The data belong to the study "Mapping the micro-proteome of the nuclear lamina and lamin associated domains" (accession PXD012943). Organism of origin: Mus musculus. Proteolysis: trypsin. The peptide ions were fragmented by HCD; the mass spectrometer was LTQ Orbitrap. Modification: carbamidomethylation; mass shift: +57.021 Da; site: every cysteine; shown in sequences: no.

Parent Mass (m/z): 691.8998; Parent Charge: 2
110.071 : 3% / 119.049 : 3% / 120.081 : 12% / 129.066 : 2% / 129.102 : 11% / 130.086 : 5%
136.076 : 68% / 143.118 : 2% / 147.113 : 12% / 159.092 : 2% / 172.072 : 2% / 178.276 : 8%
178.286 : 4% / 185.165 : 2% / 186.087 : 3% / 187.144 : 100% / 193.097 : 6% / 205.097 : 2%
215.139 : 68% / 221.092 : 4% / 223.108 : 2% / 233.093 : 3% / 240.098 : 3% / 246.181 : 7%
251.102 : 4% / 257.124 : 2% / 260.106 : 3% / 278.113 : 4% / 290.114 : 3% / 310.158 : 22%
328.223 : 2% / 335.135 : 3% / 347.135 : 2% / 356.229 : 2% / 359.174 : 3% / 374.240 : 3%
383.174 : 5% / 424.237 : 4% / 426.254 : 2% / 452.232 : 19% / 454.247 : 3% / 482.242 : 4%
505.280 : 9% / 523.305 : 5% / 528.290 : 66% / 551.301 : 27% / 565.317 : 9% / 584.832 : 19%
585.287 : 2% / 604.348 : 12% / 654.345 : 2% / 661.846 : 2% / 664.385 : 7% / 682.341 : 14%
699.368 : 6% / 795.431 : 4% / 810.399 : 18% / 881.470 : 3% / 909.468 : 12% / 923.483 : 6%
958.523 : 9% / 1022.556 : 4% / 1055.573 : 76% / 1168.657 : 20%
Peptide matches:
1. TILPK[Biotin]VMQVK [0.90]
Chemical formula: C63H111N15O15S2 | Matched intensity: 72% | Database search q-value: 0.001 | Protein: Microfibrillar-associated protein 1A (Mfap1a, C0HKD8) | Taxon: Mus musculus | Measured neutral mass: 1381.785 Da
Identified fragments:
m/z 187.144: a2
m/z 1055.573: y7
m/z 215.139: b2
m/z 528.290: y7^2
m/z 551.301: internal-PK[Biotin]V
m/z 1168.657: y8
m/z 584.832: y8^2
m/z 452.232: internal-PK[Biotin]
m/z 810.399: internal-PK[Biotin]VMQ
m/z 682.341: internal-PK[Biotin]VM
m/z 604.348: y5
m/z 909.468: internal-PK[Biotin]VMQV
m/z 147.113: y1
m/z 129.102: y1-H2O
m/z 505.280: y4
m/z 958.523: y6
m/z 565.317: internal-LPK[Biotin]
m/z 246.181: y2
m/z 664.385: internal-LPK[Biotin]V
m/z 130.086: y1-NH3
m/z 424.237: internal-PK[Biotin]-CO
m/z 359.174: internal-VMQ
m/z 260.106: internal-MQ
m/z 374.240: y3
m/z 454.247: internal-K[Biotin]V
m/z 585.287: internal-K[Biotin]VM
m/z 328.223: b3
m/z 426.254: internal-K[Biotin]V-CO
m/z 356.229: y3-H2O